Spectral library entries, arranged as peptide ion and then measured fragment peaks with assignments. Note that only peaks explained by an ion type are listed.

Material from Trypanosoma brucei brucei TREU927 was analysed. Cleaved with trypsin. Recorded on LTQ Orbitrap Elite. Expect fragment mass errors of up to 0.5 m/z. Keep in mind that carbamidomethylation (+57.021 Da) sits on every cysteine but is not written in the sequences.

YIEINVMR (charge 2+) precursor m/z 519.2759
175.14, 36 [y1]
249.12, 552 [a2]
277.16, 450 [b2]
289.26, 21 [y2-NH3]
306.22, 91 [y2]
405.37, 83 [y3]
406.25, 179 [b3]
407.40, 26 [b3 M+1]
437.93, 29 [y7++]
502.28, 89 [y4-NH3]
632.40, 241 [y5]
633.52, 87 [y5 M+1]
732.51, 22 [b6]
761.47, 1000 [y6]
762.50, 317 [y6 M+1]
Est. probability: 0.99